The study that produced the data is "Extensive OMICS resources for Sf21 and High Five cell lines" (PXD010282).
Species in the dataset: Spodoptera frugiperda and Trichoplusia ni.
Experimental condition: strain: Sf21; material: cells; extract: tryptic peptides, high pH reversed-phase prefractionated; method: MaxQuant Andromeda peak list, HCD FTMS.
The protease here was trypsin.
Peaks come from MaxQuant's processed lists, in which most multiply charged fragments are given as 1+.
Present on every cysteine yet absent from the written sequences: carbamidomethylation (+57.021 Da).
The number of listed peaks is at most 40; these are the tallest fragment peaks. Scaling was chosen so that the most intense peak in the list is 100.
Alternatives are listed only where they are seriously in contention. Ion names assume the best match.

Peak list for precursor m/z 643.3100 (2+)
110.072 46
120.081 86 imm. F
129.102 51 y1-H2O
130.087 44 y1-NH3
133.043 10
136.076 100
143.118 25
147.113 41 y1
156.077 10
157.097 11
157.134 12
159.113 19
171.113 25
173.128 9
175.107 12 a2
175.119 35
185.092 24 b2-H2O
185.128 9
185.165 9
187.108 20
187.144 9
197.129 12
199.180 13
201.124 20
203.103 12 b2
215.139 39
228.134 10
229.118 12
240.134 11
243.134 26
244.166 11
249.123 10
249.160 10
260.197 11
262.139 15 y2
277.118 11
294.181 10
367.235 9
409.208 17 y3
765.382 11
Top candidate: TTELM[Oxidation]WVFDK [90%]
Modifications: oxidation on M5; Formula: C59H88N12O18S; Error: -0.4 ppm; Intensity explained: 34%; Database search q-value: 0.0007; Protein match: DNA topoisomerase 2 (LOC118272495, A0A2H1VFE3); Residues the ladder does not order: E3-V7